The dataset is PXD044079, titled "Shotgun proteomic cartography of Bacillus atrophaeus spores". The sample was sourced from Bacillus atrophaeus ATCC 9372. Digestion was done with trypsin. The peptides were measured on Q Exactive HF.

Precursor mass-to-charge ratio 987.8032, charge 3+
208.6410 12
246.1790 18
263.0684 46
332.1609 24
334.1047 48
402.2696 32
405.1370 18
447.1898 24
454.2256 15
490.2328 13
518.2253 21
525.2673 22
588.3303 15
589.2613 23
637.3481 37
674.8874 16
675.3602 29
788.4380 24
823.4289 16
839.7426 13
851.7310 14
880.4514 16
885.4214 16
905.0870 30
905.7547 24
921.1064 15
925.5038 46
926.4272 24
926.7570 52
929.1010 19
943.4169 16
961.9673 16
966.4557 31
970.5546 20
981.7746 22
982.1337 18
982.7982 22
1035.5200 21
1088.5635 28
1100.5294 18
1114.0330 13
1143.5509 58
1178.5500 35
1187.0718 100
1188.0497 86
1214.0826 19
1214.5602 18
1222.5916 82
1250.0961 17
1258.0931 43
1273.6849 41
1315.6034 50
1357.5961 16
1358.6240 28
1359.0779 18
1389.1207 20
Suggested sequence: LAM(ox)DAASSEFYNKEDGKYHLSGEGVVK, probability 99%
Precursor mass error: +0.5 ppm | Organism: Bacillus atrophaeus | Precursor neutral mass: 2960.388 Da | Residues whose order the peaks leave open: L1-A2, S8-E9, K13-D15, G16-K17, G22-E23, G24-V25, V26-K27
Annotation: y2 at 246.1790; internal M(ox)D at 263.0684; b3 at 332.1609; internal AM(ox)D at 334.1047; y4 at 402.2696; b4 at 447.1898; b5-CH4SO at 454.2256; a5 at 490.2328; b5 at 518.2253; b6-CH4SO at 525.2673; y6 at 588.3303; b6 at 589.2613; y12^2 at 637.3481; y7 at 675.3602; y8 at 788.4380; y15^2 at 823.4289; y16^2 at 880.4514; y9 at 925.5038; y25^3 at 926.4272; y25^3 13C at 926.7570; y17^2 at 961.9673; prec-H2O^3 at 981.7746; prec-NH3^3 at 982.1337; y18^2 at 1035.5200; y10 at 1088.5635; y20^2 at 1143.5509; b21-H2O^2 at 1178.5500; y21^2 at 1187.0718; y22-NH3^2 at 1214.0826; y22^2 at 1222.5916; y23^2 at 1258.0931; y12 at 1273.6849; y24^2 at 1315.6034; b25^2 at 1358.6240; y25^2 at 1389.1207